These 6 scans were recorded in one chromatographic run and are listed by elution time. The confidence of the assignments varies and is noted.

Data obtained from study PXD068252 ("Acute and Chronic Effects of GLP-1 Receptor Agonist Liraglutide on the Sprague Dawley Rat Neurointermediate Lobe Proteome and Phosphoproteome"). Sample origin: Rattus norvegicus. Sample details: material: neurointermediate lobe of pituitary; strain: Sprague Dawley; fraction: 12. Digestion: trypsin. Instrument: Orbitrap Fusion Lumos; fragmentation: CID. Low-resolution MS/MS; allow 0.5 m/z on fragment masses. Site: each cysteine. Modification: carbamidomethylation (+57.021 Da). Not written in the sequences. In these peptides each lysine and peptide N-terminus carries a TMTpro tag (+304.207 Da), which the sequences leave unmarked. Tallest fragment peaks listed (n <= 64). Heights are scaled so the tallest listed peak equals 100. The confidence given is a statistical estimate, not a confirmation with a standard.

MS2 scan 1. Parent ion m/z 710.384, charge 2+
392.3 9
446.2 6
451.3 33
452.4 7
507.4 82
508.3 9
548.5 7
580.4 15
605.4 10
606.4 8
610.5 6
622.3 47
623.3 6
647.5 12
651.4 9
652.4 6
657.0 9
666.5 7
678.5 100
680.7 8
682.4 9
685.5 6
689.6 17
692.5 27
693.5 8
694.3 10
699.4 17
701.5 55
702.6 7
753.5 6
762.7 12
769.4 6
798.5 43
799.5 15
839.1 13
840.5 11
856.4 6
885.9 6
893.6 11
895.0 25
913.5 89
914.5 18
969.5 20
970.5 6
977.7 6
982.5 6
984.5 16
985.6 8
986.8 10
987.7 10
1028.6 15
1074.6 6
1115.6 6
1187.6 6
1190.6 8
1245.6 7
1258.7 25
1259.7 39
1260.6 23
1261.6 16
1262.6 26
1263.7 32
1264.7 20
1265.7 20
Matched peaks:
451.3 y1
580.4 y2
651.4 y3
798.5 y4
913.5 y5
1028.6 y6
392.3 b1
507.4 b2
622.3 b3
769.4 b4
840.5 b5
969.5 b6
605.4 b3-NH3
701.5 precursor-H2O++
452.4 y1 isotope
508.3 b2 isotope
623.3 b3 isotope
799.5 y4 isotope
914.5 y5 isotope
970.5 b6 isotope
Possible sequences:
1. SN[Deamidated]DFAEK - firm
Backbone bonds with an ion: 6 of 6

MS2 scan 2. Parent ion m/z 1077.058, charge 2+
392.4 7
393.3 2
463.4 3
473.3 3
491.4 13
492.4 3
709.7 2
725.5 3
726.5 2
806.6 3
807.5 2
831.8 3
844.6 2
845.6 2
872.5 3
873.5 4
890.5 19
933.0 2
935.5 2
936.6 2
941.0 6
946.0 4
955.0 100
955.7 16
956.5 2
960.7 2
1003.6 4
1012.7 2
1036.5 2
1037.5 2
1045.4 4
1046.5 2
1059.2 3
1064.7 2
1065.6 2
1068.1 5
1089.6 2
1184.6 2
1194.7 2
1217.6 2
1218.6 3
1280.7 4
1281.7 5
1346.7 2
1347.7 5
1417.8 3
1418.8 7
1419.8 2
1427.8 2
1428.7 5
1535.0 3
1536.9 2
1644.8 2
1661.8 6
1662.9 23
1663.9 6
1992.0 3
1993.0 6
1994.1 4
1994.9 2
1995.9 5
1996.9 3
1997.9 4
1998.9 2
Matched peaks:
806.6 y4
935.5 y5
1280.7 y8
1427.8 y9
1661.8 y11
392.4 b1
491.4 b2
725.5 b4
872.5 b5
1217.6 b8
1346.7 b9
1644.8 y11-NH3
473.3 b2-H2O
463.4 a2
844.6 a5
393.3 b1 isotope
492.4 b2 isotope
726.5 b4 isotope
807.5 y4 isotope
Possible sequences:
1. SVPHFSEEEKEPE at M+1 - firm
Backbone bonds with an ion: 6 of 12

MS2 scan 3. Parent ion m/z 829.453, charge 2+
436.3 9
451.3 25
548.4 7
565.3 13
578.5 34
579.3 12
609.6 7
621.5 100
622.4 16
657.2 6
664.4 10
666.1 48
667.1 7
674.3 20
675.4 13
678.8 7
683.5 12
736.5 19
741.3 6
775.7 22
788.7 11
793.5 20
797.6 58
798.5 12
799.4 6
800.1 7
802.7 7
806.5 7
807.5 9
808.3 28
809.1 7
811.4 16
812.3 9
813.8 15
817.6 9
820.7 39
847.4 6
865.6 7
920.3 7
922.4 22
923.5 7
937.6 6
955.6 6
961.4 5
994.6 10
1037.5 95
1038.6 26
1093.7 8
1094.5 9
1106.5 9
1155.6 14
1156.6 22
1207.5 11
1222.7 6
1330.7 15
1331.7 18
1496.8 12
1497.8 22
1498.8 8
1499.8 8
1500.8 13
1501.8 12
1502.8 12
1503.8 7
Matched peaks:
451.3 y1
621.5 y3
736.5 y4
865.6 y5
994.6 y6
1093.7 y7
1222.7 y8
436.3 b1
565.3 b2
664.4 b3
793.5 b4
922.4 b5
1037.5 b6
1094.5 b7
1207.5 b8
847.4 y5-H2O
820.7 precursor-H2O++
622.4 y3 isotope
923.5 b5 isotope
1038.6 b6 isotope
Possible sequences:
1. MEVEEN[Deamidated]GIK - firm
Backbone bonds with an ion: 8 of 8

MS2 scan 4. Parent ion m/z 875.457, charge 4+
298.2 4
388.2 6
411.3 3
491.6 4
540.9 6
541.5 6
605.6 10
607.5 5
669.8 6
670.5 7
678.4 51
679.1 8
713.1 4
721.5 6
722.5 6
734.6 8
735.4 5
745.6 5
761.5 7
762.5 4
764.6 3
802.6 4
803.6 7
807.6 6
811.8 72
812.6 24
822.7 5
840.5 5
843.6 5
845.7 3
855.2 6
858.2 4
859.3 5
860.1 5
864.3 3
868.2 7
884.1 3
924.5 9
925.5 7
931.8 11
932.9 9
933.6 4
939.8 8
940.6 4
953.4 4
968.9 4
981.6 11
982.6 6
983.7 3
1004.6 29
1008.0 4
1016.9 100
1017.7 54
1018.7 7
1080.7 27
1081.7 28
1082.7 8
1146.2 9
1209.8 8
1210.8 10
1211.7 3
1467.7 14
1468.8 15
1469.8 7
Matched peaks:
607.5 y2
811.8 y12++
868.2 y13++
1016.9 y16++
678.4 y16+++
761.5 b4
924.5 b5
981.6 b6
1080.7 b7
1209.8 b8
605.6 b8++
1467.7 b10
762.5 b4 isotope
982.6 b6 isotope
1468.8 b10 isotope
Possible sequences:
1. LIDDYGVEEEPAELPEGTSLTVDN[Deamidated]KR - fair

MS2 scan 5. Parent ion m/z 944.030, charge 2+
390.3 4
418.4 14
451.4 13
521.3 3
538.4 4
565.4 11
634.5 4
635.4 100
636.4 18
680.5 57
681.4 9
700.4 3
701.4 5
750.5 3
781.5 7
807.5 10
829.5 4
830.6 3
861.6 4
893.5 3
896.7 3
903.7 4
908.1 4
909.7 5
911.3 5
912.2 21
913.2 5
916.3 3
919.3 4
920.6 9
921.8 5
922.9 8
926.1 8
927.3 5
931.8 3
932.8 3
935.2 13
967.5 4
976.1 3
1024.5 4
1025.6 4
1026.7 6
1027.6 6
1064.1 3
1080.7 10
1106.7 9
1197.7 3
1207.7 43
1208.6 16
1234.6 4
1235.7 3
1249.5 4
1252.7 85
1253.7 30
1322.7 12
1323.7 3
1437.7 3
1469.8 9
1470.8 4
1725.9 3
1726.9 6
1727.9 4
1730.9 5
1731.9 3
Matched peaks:
451.4 y1
538.4 y2
635.4 y3
750.5 y4
807.5 y5
920.6 y6
1106.7 y7
1207.7 y8
1322.7 y9
1469.8 y10
418.4 b1
565.4 b2
680.5 b3
781.5 b4
967.5 b5
1080.7 b6
1252.7 b8
521.3 y2-NH3
1234.6 b8-H2O
390.3 a1
935.2 precursor-H2O++
636.4 y3 isotope
681.4 b3 isotope
1208.6 y8 isotope
1253.7 b8 isotope
1323.7 y9 isotope
1470.8 y10 isotope
Possible sequences:
1. IFN[Deamidated]TWLGDPSK - firm
Backbone bonds with an ion: 10 of 10

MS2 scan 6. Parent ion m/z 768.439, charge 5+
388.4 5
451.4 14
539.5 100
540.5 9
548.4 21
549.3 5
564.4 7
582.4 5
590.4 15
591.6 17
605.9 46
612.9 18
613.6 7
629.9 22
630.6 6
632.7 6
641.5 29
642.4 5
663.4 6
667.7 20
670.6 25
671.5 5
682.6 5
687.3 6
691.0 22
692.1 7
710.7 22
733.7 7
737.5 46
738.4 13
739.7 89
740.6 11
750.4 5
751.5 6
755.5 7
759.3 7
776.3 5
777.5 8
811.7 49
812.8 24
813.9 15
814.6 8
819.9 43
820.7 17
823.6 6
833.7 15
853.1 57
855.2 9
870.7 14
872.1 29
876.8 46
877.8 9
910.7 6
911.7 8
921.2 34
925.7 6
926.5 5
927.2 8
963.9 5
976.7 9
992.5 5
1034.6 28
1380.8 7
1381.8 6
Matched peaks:
451.4 y1
548.4 y2
539.5 y4++
612.9 y5++
670.6 y6++
739.7 y11+++
819.9 y13+++
853.1 y14+++
876.8 y15+++
925.7 y16+++
1034.6 y19+++
590.4 b3
737.5 b4
605.9 b8++
641.5 b9++
691.0 b10++
811.7 b12++
855.2 b13++
910.7 b14-H2O++
549.3 y2 isotope
738.4 b4 isotope
Possible sequences:
1. EGVFPDNFAVQISELDKDFPKPK at M+1 - firm
Backbone bonds with an ion: 13 of 22